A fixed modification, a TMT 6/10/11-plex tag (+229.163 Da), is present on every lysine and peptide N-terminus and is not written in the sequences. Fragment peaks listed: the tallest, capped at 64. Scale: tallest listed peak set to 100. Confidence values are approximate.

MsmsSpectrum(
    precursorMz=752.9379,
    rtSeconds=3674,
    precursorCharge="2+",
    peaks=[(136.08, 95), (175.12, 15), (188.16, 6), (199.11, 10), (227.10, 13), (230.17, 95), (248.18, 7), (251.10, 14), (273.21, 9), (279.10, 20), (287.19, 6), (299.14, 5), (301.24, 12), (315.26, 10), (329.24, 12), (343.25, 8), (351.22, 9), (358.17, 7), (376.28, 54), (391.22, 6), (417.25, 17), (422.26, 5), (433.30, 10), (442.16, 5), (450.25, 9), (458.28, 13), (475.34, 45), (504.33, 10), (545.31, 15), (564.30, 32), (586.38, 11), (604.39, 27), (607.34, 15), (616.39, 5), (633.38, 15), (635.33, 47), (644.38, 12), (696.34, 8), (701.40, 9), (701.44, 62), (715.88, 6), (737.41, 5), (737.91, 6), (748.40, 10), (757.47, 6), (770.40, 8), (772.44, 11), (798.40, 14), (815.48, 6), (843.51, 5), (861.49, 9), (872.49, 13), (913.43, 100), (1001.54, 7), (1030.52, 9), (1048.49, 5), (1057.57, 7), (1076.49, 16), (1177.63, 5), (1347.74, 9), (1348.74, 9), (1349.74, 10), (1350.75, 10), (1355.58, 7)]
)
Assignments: 230.17 = tag ion, 301.24 = a1, 329.24 = b1, 376.28 = y1, 433.30 = y2, 458.28 = b2, 504.33 = y3, 545.31 = b3, 616.39 = a4, 633.38 = y4, 644.38 = b4, 748.40 = y5, 757.47 = b5, 861.49 = y6, 872.49 = b6, 1001.54 = b7
Leading candidate: VESVIDEAGK
Reliability: very strong, 99%
Lower-ranked matches: none
Formula: C60[13C]8H115N13[15N]2O22
Precursor mass error: +4.1 ppm
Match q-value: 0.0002
Organism: Drosophila melanogaster

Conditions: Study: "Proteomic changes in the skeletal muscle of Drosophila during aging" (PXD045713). The sample comes from Drosophila melanogaster. Thoraces (50 per sample) homogenised in 8 M urea, LysC/trypsin digestion, TMT 10-plex labelling, pooled, basic pH reverse-phase fractionation, acidic pH C18 nanoLC-MS/MS on Orbitrap Fusion, data-dependent HCD. The sample: run type: fraction series; strain: w1118; material: thorax (skeletal muscle), male; mixed conditions: age 1 week and 8 weeks; fraction: 8. The proteins had been digested by trypsin. Precursors were fragmented using HCD; instrument: Orbitrap Fusion.